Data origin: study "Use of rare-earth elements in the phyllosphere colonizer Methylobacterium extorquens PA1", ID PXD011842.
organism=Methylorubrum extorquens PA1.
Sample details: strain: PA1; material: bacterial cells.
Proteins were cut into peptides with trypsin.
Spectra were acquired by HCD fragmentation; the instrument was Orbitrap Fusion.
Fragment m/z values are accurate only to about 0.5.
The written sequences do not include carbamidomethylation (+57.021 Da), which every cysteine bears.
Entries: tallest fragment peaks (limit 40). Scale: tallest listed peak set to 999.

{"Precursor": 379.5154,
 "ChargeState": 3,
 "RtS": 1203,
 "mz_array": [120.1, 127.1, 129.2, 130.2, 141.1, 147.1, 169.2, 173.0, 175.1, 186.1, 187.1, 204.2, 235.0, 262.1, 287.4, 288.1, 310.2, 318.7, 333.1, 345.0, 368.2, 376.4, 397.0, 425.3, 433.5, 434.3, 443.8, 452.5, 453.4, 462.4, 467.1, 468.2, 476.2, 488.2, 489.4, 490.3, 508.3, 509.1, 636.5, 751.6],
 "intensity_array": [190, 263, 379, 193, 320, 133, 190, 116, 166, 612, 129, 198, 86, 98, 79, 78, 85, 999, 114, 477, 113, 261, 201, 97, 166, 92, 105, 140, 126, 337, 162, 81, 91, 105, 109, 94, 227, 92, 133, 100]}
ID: NVGDDFREGK
Confidence: 99%
Alternative assignments: none found
Modified residues: none; Elemental formula: C47H73N15O18; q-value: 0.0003; Neutral mass: 1135.524 Da
What each peak is: 120.1 = F immonium | 129.2 = y1-H2O | 147.1 = y1 | 186.1 = a2 or y2-H2O | 204.2 = y2 | 318.7 = y5(2+) | 333.1 = y3 | 368.2 = b4-H2O | 376.4 = y6(2+) | 462.4 = y8(2+) | 489.4 = y4 | 636.5 = y5 | 751.6 = y6